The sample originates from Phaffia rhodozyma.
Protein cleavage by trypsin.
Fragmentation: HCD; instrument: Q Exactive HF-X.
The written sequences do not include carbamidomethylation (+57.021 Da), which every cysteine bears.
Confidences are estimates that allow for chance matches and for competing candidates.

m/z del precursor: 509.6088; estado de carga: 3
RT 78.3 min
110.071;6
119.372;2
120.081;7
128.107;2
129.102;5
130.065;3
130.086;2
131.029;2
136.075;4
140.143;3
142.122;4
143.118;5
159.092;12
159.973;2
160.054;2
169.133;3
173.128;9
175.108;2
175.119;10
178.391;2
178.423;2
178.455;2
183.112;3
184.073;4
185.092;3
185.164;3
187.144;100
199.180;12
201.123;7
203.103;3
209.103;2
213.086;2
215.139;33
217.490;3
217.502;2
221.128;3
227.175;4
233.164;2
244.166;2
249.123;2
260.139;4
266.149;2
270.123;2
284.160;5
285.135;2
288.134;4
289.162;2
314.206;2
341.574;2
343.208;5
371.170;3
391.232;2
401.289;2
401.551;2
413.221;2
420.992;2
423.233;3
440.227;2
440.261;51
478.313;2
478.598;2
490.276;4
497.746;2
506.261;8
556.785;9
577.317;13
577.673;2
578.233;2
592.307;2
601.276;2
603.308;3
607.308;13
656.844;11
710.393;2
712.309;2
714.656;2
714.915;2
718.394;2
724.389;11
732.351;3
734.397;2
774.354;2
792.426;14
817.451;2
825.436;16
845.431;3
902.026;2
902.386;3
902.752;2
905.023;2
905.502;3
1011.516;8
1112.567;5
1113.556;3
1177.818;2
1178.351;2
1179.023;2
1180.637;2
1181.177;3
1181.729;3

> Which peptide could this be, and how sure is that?
TLVTTWTFHPPAR (confidence 0.99)

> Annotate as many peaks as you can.
  110.071 imm H
  120.081 imm F
  159.092 imm W
  173.128 int(VT-CO)
  175.108 int(TT-CO)
  175.119 y1+
  183.112 int(VT-H2O)
  185.092 int(TT-H2O)
  187.144 a2+
  201.123 int(VT)
  203.103 int(TT)
  215.139 b2+
  221.128 int(TF-CO)
  249.123 int(TF)
  260.139 int(TW-CO)
  266.149 int(PPA)
  270.123 int(TW-H2O)
  285.135 int(FH)
  288.134 int(TW)
  289.162 y5++
  314.206 b3+
  343.208 y3+
  413.221 y7++
  423.233 y4-NH3+
  440.261 y4+
  497.746 y8-NH3++
  506.261 y8++
  556.785 y9++
  577.317 y5+
  607.308 y10++
  656.844 y11++
  724.389 y6+
  825.436 y7+
  1011.516 y8+
  1112.567 y9+

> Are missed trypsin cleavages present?
It has none.

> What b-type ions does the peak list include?
b2 and b3.